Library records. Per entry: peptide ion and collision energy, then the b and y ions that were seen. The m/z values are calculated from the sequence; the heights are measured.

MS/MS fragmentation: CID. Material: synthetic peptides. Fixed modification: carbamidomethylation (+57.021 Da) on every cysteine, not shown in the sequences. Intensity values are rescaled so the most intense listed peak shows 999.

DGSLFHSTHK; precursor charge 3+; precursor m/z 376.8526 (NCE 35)
147.1128,31 y1
173.0557,156 b2
260.0877,31 b3
305.1588,125 y5++
329.1532,62 b6++
378.6930,156 y6++
435.2350,468 y7++
472.2514,125 y4
478.7511,999 y8++
491.7225,156 b9++
507.2618,718 y9++

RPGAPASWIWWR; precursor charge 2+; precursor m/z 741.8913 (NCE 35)
254.1611,97 b2
311.1826,64 b3
361.1983,97 y2
382.2197,129 b4
412.2141,64 b8++
547.2776,193 y3
550.3096,64 b6
551.2851,97 y8++
561.7958,97 b10++
586.8036,129 y9++
637.3416,161 b7
654.8354,129 b11++
660.3616,97 y4
663.8408,290 y11++
823.4210,290 b8
846.4410,97 y5
933.4730,129 y6
936.5050,870 b9
1004.5101,64 y7
1101.5629,483 y8
1122.5844,677 b10
1172.6000,193 y9
1229.6215,290 y10
1308.6637,483 b11
1326.6742,999 y11

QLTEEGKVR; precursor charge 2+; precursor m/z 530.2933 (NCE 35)
175.1190,170 y1
242.1499,200 b2
274.1874,140 y2
294.6768,10 y5++
343.1976,70 b3
359.1981,30 y6++
393.7032,20 b7++
402.2823,80 y3
409.7220,280 y7++
443.2375,30 b8++
459.3038,400 y4
466.2640,280 y8++
472.2402,140 b4
588.3464,290 y5
601.2828,60 b5
658.3043,60 b6
717.3890,280 y6
786.3992,40 b7
818.4366,999 y7
885.4677,120 b8
931.5208,400 y8

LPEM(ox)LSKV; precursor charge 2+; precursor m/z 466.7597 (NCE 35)
211.1441,40 b2
246.1812,30 y2
333.2133,40 y3
340.1867,20 b3
408.2202,130 b7++
410.2177,999 y7++
446.2973,20 y4
487.2221,20 b4
593.3327,30 y5
600.3062,70 b5
687.3382,120 b6
722.3753,110 y6
815.4332,100 b7
819.4280,130 y7

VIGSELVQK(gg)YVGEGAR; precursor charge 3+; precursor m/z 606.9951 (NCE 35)
213.1598,80 b2
303.1775,40 y3
357.2133,10 b4
376.1903,10 y7++
432.2201,40 y4
486.2558,30 b5
489.2416,400 y5
497.2592,80 y8++
534.8060,30 b9++
561.2885,50 y9++
588.3100,180 y6
599.3399,60 b6
616.3377,40 b10++
665.8719,130 b11++
667.3647,60 y11++
694.3826,20 b12++
698.4083,100 b7
731.8860,30 y12++
751.3734,70 y7
758.9039,10 b13++
775.4021,60 y13++
787.4147,10 b14++
803.9128,999 y14++
826.4669,50 b8
860.4548,90 y15++

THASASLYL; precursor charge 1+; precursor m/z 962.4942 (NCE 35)
310.1510,20 b3
397.1830,20 b4
468.2201,60 b5
555.2521,80 b6
653.3505,10 y6
668.3362,470 b7
724.3876,40 y7
831.3995,999 b8

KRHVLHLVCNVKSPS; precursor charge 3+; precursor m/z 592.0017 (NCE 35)
203.1026,327 y2
290.1347,155 y3
316.1741,34 y6++
386.2405,155 b6++
396.1895,34 y7++
418.2296,86 y4
422.2623,52 b3
442.7825,344 b7++
445.7237,34 y8++
492.3167,517 b8++
502.2657,172 y9++
517.2980,34 y5
521.3307,172 b4
570.7952,241 y10++
572.3320,103 b9++
627.3372,34 y11++
629.3535,207 b10++
631.3409,69 y6
634.4147,172 b5
676.8714,52 y12++
678.8877,999 b11++
742.9352,964 b12++
745.4008,310 y13++
771.4736,172 b6
786.4512,913 b13++
791.3716,207 y7
823.4514,810 y14++
884.5577,52 b7
890.4400,155 y8
983.6262,34 b8
1003.5241,69 y9
1140.5830,17 y10
1356.7681,52 b11

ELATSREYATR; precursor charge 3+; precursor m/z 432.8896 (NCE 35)
255.6372,68 y4++
276.1666,51 y2
320.1585,34 y5++
347.2037,254 y3
398.2090,254 y6++
415.2187,237 b4
441.7250,999 y7++
492.2489,356 y8++
502.2508,68 b5
510.2671,152 y4
511.2511,34 b9++
527.7675,220 y9++
561.7749,51 b10++
639.3097,51 y5

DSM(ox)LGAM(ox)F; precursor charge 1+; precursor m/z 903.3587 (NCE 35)
313.1216,80 y2
350.1017,40 b3
384.1588,60 y3
441.1802,110 y4
463.1857,50 b4
520.2072,110 b5
554.2643,400 y5
591.2443,410 b6
701.2997,230 y6
738.2797,999 b7
788.3317,50 y7

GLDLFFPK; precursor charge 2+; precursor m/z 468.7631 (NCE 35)
147.1128,20 y1
171.1128,230 b2
244.1656,160 y2
286.1397,220 b3
383.7103,40 y6++
391.2340,320 y3
399.2238,210 b4
440.2524,60 y7++
538.3024,519 y4
546.2922,210 b5
651.3865,240 y5
693.3607,150 b6
766.4134,999 y6
790.4134,30 b7

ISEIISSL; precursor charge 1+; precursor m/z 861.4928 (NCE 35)
306.1660,20 y3
330.1660,380 b3
419.2500,130 y4
443.2500,849 b4
532.3341,90 y5
556.3341,999 b5
643.3661,270 b6
661.3767,50 y6
730.3981,500 b7
748.4087,50 y7

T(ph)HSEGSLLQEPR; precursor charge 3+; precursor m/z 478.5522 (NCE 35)
175.1190,10 y1
265.1401,120 y4++
272.1717,150 y2
321.6821,250 y5++
378.2242,60 y6++
396.6498,110 b7++
401.2143,340 y3
421.7402,20 y7++
450.2509,40 y8++
453.1919,889 b8++
517.2211,170 b9++
529.2729,999 y4
581.7424,80 b10++
642.3569,160 y5
679.2083,70 b6
792.2924,450 b7
905.3765,70 b8